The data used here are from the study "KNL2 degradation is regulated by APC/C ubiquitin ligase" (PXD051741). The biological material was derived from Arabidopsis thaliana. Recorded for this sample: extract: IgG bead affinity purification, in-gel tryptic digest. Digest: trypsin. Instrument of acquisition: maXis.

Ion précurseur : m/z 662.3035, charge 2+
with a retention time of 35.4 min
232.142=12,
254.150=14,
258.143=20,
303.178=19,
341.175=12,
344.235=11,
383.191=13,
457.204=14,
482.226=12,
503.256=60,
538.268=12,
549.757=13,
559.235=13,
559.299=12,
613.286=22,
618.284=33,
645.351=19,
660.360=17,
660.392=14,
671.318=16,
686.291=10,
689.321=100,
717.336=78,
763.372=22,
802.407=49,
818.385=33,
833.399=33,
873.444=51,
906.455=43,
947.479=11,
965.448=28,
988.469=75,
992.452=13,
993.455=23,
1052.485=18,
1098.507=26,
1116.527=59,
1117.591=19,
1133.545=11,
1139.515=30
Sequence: SPSSFTPC(cam)LDGR
Est. probability: 99%
Also possible: none found
Monoisotopic mass: 1322.5925 Da; Error: -0.0 ppm; Bond coverage: 6 of 11; Precursor neutral mass: 1322.592 Da; Order not fixed by the main ion series: S1-P2, P7-D10, G11-R12
Peaks accounted for:
mz,ion
232.142,y2
717.336,y6
818.385,y7
965.448,y8
1052.485,y9
1139.515,y10